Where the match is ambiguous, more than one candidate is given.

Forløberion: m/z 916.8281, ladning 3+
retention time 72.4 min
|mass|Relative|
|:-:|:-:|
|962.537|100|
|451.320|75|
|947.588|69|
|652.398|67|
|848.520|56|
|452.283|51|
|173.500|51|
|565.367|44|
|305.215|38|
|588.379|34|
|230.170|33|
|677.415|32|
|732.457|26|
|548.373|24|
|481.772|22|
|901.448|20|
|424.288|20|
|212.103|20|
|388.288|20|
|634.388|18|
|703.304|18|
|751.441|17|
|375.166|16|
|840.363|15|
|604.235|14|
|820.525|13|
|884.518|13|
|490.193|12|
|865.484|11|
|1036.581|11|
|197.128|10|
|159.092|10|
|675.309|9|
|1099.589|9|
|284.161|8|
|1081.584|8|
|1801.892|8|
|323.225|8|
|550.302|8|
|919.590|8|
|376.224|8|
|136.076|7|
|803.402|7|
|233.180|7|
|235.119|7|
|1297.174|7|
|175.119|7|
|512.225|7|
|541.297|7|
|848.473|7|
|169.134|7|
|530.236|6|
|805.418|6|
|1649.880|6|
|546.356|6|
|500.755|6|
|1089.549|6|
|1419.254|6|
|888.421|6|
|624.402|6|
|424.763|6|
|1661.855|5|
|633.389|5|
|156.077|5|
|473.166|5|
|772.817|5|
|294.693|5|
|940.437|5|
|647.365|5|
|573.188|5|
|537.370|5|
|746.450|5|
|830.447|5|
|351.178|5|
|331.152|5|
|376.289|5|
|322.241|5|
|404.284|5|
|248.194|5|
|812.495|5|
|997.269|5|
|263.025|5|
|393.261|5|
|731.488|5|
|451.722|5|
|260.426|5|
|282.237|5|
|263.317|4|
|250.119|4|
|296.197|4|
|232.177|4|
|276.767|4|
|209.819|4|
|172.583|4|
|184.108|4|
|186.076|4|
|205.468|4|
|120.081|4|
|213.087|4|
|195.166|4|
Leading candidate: (+304.21)-FLSPVVPNYDNVHPNYHK(+304.21) [secure]
Formula: C116[13C]14H192N28[15N]4O33
Calculated mass: 2747.4681 Da
Matched intensity: 63%
Backbone bonds with an ion: 11 of 17
Source protein: Eukaryotic translation initiation factor 3 subunit L (Eif3l, A0A8I5ZLD0)
Location: 477-494
Taxon: Rattus norvegicus
Neutral mass: 2747.462 Da
Fragment ions: 962.537 -> y5, 451.320 -> y1, 947.588 -> b6, 652.398 -> b3, 848.520 -> b5, 452.283 -> b1, 565.367 -> b2, 305.215 -> whole tag, 588.379 -> y2, 481.772 -> y5^2+, 901.448 -> y12^2+, 424.288 -> a1, 212.103 -> internal-PN, 634.388 -> b3-H2O, 703.304 -> internal-PNYDNV, 751.441 -> y3, 375.166 -> internal-PNY, 604.235 -> internal-PNYDN, 820.525 -> a5, 490.193 -> internal-PNYD, 865.484 -> y4, 197.128 -> internal-PV, 1099.589 -> y6, 284.161 -> internal-SPV, 1801.892 -> y12, 550.302 -> y6^2+, 919.590 -> a6, 376.224 -> y3^2+, 136.076 -> immonium Y, 235.119 -> internal-HP, 512.225 -> internal-HPNY, 169.134 -> internal-PV-CO, 1649.880 -> b12, 624.402 -> a3, 294.693 -> y2^2+, 537.370 -> a2, 351.178 -> internal-NVH, 296.197 -> internal-PVV, 184.108 -> internal-PN-CO, 120.081 -> immonium F

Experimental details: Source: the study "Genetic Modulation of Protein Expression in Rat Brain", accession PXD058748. Species of origin: Rattus norvegicus. Conditions of this sample: material: whole brain. Protein digestion was performed with trypsin. Spectra from Orbitrap Fusion, fragmentation method HCD.